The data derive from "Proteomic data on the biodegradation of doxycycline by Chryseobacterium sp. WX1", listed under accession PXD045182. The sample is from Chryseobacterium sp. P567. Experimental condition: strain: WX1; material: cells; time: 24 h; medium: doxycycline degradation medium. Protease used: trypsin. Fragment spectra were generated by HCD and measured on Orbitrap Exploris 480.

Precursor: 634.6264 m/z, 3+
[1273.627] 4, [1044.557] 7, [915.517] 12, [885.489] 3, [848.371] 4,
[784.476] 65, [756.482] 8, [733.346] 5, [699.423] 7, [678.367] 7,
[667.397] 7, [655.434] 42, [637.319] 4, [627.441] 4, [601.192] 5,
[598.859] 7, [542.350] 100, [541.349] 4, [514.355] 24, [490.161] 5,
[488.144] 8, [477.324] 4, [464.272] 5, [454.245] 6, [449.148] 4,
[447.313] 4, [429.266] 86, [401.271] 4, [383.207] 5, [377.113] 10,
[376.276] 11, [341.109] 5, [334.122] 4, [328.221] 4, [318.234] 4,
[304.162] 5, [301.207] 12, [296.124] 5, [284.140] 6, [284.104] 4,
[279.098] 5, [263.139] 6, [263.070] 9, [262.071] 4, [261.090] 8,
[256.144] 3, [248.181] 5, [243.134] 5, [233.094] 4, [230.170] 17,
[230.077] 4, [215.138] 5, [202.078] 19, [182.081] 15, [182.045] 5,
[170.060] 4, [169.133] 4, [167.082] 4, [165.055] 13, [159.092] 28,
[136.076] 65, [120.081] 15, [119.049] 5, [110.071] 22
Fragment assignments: 182.081 is y1+, 296.124 is y2+, 301.207 is b1+, 429.266 is b2+, 542.350 is b3+, 655.434 is b4+, 784.476 is b5+, 915.517 is b6+, 1044.557 is b7+, 1273.627 is b9+, 279.098 is y2-NH3+, 401.271 is a2+, 514.355 is a3+, 627.441 is a4+, 756.482 is a5+, 215.138 is int LQ[+0.9840]-CO, 230.077 is int ND, 233.094 is int Q[+0.9840]M-CO, 243.134 is int LQ[+0.9840], 261.090 is int Q[+0.9840]M, 263.070 is int DM[+15.9949], 334.122 is int M[+15.9949]W, 377.113 is int NDM[+15.9949], 449.148 is int DM[+15.9949]W, 490.161 is int MEND, 136.076 is Imm-Y, 159.092 is Imm-W, 230.170 is whole tag
Likeliest peptide: [+229.1629]-AQILQ[+0.9840]MENDM[+15.9949]WNY (0.95)
Mods: a TMT 6/10/11-plex tag on the N-terminus, deamidation on Q5 and oxidation on M10; Molecular formula: C80[13C]4H125N18[15N]O27S2; Theoretical neutral mass: 1900.8538 Da; Matched intensity: 71%; Backbone bonds with an ion: 10 of 12; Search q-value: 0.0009; Measured neutral mass: 1900.857 Da